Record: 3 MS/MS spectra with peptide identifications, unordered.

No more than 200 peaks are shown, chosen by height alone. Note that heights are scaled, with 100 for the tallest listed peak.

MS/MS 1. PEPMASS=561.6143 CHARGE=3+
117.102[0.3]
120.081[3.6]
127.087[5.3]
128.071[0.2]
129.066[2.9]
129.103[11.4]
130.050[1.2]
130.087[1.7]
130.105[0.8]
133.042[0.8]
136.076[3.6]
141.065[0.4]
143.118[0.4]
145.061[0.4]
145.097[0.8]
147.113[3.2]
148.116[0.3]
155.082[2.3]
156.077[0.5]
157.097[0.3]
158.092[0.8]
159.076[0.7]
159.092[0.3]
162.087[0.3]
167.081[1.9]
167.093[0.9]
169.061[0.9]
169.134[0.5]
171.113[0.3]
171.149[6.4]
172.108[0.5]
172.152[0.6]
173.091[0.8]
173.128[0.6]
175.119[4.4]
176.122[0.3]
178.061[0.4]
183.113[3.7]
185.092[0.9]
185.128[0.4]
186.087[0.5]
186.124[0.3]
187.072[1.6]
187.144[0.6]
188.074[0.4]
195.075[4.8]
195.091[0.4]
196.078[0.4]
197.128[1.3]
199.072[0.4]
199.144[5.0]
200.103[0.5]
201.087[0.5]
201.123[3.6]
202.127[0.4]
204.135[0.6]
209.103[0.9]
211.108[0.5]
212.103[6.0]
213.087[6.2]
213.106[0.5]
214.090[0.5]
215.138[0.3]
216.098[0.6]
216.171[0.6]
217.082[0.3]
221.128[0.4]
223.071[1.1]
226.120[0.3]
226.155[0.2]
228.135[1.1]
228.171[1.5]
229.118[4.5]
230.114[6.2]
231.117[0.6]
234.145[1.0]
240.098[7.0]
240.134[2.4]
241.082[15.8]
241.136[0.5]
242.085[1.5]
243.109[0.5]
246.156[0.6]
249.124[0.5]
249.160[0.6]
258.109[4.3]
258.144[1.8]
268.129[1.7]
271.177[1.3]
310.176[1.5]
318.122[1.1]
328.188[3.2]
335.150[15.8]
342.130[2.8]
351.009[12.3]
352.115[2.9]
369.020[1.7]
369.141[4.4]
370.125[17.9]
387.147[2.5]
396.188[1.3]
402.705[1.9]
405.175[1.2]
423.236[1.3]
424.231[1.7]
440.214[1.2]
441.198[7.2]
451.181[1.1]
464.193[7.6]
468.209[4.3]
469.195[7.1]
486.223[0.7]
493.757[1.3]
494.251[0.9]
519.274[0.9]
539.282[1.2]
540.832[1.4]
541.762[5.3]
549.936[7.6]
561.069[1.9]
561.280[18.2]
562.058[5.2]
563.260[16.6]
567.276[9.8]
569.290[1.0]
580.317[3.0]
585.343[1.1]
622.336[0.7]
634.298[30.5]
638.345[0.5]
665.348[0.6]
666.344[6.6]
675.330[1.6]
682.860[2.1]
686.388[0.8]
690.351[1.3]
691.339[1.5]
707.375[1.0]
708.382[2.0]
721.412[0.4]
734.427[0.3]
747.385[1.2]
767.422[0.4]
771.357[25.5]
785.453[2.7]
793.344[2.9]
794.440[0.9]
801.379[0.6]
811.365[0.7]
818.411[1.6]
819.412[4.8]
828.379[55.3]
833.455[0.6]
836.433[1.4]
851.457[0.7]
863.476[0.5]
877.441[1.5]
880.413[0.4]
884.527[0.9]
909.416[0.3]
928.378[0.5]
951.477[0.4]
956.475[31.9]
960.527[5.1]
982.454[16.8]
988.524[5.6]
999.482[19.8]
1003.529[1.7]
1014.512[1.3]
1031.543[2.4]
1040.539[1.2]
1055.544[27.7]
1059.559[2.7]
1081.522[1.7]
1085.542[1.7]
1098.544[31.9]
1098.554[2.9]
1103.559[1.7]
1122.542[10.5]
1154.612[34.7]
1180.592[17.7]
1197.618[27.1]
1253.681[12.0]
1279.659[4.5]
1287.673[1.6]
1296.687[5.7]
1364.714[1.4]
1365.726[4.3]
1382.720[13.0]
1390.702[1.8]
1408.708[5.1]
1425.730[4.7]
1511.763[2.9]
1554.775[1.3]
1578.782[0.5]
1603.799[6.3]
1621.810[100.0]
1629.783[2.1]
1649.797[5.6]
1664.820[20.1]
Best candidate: QEEVVVK[Carbamyl]GHAVEC[Carbamidomethyl]R - 0.90
Mods: carbamylation on K7 and carbamidomethylation on C13 | Molecular formula: C69H115N23O24S | Bond coverage: 13 of 13 | Observed mass: 1681.821 Da
Fragment assignments:
imm C(cam) 133.042
int AV-28 143.118
y1-17 158.092
int AV 171.113
int VV-28 171.149
int VV-28 iso1 172.152
y1 175.119
y1 iso1 176.122
int VV 199.144
int EV-28 201.123
int EV-28 iso1 202.127
int HA 209.103
int EV-18 211.108
int EV 229.118
a2 230.114
a2 iso1 231.117
b2-18 240.098
b2-17 241.082
b2-17 iso1 242.085
b2 258.109
int VK[Carbamyl] 271.177
int EVV-18 310.176
y2-17 318.122
int EVV 328.188
y2 335.150
b3-18 369.141
b3-17 370.125
b3 387.147
y3 464.193
b4-18 468.209
b4-17 469.195
b4 486.223
y4 563.260
b5-18 567.276
y5 634.298
b6-18 666.344
y6 771.357
y7 828.379
y8-17 982.454
y8 999.482
y9-17 1081.522
y9 1098.544
b10-17 1103.559
y10-17 1180.592
y10 1197.618
y11-17 1279.659
y11 1296.687
y12-17 1408.708
y12 1425.730
y13 1554.775

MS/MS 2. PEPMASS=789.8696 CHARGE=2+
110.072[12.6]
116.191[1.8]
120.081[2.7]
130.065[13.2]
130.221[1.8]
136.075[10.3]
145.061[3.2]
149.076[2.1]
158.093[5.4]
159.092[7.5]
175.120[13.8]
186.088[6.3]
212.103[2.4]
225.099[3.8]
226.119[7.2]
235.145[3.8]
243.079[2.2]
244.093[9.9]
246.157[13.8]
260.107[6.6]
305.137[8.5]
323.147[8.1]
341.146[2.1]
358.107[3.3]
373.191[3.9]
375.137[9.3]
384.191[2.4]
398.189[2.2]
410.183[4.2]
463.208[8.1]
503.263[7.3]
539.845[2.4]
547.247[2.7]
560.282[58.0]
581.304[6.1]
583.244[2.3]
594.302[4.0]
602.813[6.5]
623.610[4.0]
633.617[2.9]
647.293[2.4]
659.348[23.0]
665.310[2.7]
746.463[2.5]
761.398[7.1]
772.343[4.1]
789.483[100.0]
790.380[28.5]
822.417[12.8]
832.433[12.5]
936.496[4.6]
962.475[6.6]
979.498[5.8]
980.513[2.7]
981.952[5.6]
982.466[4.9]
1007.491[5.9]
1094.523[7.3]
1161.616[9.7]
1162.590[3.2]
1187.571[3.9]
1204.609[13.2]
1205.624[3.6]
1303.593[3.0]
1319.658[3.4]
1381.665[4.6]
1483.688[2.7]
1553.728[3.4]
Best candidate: MQDPQFAGQTK[Carbamyl]ER - 0.85
Mods: carbamylation on K11 | Molecular formula: C65H103N21O23S | Bond coverage: 6 of 12 | Observed mass: 1577.725 Da
Fragment assignments:
imm F 120.081
y1-17 158.093
y1 175.120
b2-17 243.079
b2 260.107
int QDP 341.146
b3-17 358.107
int PQF 373.191
b3 375.137
y10-17^2+ 594.302
y10^2+ 602.813
y6 761.398
y7 832.433
y8-17 962.475
y8 979.498
y10-17 1187.571
y10 1204.609
y11 1319.658

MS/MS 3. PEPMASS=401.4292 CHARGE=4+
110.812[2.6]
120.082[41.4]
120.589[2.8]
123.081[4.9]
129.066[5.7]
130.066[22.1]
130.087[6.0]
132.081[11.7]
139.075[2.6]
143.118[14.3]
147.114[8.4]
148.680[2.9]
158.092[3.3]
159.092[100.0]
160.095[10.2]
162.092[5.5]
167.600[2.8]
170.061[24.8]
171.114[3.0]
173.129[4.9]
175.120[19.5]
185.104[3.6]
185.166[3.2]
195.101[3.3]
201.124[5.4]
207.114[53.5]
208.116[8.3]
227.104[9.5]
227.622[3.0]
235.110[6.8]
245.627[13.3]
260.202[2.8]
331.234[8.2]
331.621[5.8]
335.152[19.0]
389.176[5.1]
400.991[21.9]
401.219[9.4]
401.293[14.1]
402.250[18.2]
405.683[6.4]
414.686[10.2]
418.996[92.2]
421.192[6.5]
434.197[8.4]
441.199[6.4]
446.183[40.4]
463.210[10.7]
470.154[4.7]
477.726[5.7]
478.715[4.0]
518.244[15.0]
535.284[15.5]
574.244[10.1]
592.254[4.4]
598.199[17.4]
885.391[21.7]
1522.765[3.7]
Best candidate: SFWPEAGLVEQC[Carbamidomethyl]R, carrying an aluminium ion in place of three protons (+23.958 Da) at an undetermined site - 0.90
Observed mass: 1601.688 Da
Fragment assignments:
imm F 120.082
int AG 129.066
int GL-28 143.118
y1-17 158.092
imm W 159.092
imm W iso1 160.095
int GL 171.114
y1 175.120
a2 207.114
a2 iso1 208.116
int PE 227.104
b2 235.110
y2 335.152
y6-18^2+ 405.683
y6^2+ 414.686
b3 421.192
y7-18^2+ 434.197
y3-17 446.183
y3 463.210
y8^2+ 478.715
b4 518.244
y4-18 598.199
y7 885.391

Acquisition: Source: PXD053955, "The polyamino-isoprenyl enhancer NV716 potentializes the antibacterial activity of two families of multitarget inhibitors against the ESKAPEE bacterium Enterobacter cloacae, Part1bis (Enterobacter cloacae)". Origin (species): Enterobacter cloacae. The digesting enzyme was trypsin. What were the spectra measured on? Q Exactive Plus. The peak lists were processed by MaxQuant, which moves fragments of known charge to their 1+ m/z.